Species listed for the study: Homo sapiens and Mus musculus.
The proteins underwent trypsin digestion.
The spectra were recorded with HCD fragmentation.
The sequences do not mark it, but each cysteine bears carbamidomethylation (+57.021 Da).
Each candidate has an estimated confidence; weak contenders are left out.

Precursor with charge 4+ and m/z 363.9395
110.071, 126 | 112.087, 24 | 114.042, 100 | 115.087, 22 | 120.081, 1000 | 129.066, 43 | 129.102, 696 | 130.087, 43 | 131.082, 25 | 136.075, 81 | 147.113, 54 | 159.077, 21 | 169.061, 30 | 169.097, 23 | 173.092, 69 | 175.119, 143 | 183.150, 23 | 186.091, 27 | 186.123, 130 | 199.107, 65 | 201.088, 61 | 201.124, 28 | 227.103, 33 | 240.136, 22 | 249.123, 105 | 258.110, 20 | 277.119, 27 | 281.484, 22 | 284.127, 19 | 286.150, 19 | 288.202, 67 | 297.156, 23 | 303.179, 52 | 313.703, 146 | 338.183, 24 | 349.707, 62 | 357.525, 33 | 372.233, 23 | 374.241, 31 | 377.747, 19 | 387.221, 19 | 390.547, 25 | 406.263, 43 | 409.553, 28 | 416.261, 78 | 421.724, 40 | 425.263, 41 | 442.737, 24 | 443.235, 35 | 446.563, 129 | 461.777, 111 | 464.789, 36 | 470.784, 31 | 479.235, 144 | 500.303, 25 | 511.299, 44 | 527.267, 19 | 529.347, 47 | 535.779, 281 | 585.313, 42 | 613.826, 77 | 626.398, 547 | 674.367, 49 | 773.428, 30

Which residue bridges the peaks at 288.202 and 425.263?
With a residue mass of 137.059, histidine (H) matches the gap of 137.061.

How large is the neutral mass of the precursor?
1451.729 Da = 4 × (m/z − 1.00728).

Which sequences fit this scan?
PEGVIDRCTHIR
Chance of being right: 0.99

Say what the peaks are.
y1 = 175.119; y2 = 288.202; y3 = 425.263; y6++ = 421.724; y6+++ = 281.484; y7++ = 479.235; y8++ = 535.779; y8+++ = 357.525; y9++ = 585.313; y9+++ = 390.547; y10++ = 613.826; y10+++ = 409.553; b2 = 227.103; b3 = 284.127; y8-NH3++ = 527.267; a2 = 199.107; immonium H = 110.071; immonium R-NH3 = 112.087